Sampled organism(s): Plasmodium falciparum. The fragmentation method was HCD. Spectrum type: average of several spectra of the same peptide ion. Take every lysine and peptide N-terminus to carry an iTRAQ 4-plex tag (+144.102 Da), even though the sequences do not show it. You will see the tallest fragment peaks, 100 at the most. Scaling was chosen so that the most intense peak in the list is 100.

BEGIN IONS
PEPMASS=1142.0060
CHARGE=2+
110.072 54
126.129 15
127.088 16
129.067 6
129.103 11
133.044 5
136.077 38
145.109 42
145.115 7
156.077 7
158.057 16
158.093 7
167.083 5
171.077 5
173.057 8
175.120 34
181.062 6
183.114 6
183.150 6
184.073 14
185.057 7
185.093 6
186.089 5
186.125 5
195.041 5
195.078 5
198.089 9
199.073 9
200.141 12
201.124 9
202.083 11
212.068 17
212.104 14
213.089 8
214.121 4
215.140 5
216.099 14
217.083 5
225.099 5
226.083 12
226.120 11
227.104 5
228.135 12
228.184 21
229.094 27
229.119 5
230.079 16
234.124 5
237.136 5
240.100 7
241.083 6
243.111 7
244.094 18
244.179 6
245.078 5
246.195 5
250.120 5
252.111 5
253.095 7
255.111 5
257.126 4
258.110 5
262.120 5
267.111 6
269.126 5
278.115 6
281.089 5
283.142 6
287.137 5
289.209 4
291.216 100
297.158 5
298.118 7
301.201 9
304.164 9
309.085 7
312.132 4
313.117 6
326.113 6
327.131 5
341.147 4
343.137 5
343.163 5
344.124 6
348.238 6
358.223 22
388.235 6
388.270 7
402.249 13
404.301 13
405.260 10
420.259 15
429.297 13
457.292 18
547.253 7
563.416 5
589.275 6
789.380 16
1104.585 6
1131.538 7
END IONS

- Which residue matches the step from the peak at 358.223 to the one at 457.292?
  The gap equals 99.069 and corresponds to valine (V), which has a residue mass of 99.068.

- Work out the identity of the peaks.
  y1 (175.120), y2 (304.164), y4 (547.253), y6 (789.380), y9 (1131.538), b1 (244.179), b2 (358.223), b3 (457.292), y1-NH3 (158.093), y2-NH3 (287.137), a3 (429.297), imm. H (110.072), cleaved tag (145.109)

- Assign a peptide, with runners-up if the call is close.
  VNVHS[Phospho]FEDVQDLENEER
Confidence: firm

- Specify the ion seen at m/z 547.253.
  m/z 547.253, ion y4, the last 4 residues (NEER), charge 1+.

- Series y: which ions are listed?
  y1, y2, y4, y6 and y9.

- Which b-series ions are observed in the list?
  b1, b2 and b3.